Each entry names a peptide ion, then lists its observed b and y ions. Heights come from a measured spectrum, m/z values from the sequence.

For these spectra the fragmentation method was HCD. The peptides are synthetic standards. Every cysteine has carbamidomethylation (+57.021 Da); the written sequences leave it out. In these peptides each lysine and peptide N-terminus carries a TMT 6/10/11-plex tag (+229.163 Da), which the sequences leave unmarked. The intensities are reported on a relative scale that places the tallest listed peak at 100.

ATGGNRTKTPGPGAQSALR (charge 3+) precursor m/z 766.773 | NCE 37
175.1190[100%] y1
1062.6000[70%] b18^2
953.5163[50%] y10
301.2073[30%] b1
999.5557[30%] y18^2
1006.0579[30%] b17^2
622.8774[20%] b8^2
673.4012[20%] b9^2
970.5393[20%] b16^2
1054.5640[20%] y11
393.7246[10%] b6^2
402.2550[10%] b2
750.4384[10%] b11^2
756.9384[10%] y13^2
799.4421[10%] y8
862.9940[10%] b14^2
927.0233[10%] b15^2
949.0319[10%] y17^2

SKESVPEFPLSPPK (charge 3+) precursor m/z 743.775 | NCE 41
473.3285[100%] y2
570.3813[95%] y3
376.2757[86%] y1
608.3529[74%] b7^2
445.7710[67%] b4^2
495.3052[56%] b5^2
657.4133[45%] y4
890.5347[34%] b4
402.2550[25%] b3^2
989.6031[25%] b5
803.5027[22%] b3
285.6943[18%] y3^2
681.8871[18%] b8^2
867.5501[13%] y6
543.8316[12%] b6^2
1215.6985[12%] b7
237.1679[7%] y2^2
674.4601[6%] b2
770.4974[6%] y5
317.2022[5%] b1
1362.7670[3%] b8
337.7337[2%] b2^2
730.4135[2%] b9^2
1014.6185[1%] y7
1086.6559[1%] b6
1240.7139[1%] y9

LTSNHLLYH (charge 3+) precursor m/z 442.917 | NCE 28
156.0768[100%] y1
645.3769[82%] b4
391.7216[59%] b5^2
448.2636[36%] b6^2
504.8056[25%] b7^2
545.3082[24%] y4
319.1401[22%] y2
341.6872[19%] y5^2
432.2242[19%] y3
531.3340[13%] b3
586.3373[13%] b8^2
782.4358[13%] b5
343.2543[7%] b1
444.3019[7%] b2
682.3671[6%] y5
398.7086[2%] y6^2
492.7485[2%] y8^2
984.4897[2%] y8

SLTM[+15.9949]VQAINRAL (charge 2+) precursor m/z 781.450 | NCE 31
680.3845[100%] b10^2
430.2863[95%] b2
317.2022[93%] b1
531.3340[66%] b3
715.9030[62%] b11^2
785.4628[54%] y7
884.5312[51%] y8
657.4042[46%] y6
678.3694[43%] b4
777.4378[41%] b5
905.4964[41%] b6
473.2831[38%] y4
976.5335[37%] b7
1132.6143[32%] y10
1089.6176[29%] b8
586.3671[24%] y5
1245.6984[16%] y11
1031.5667[14%] y9
359.2401[12%] y3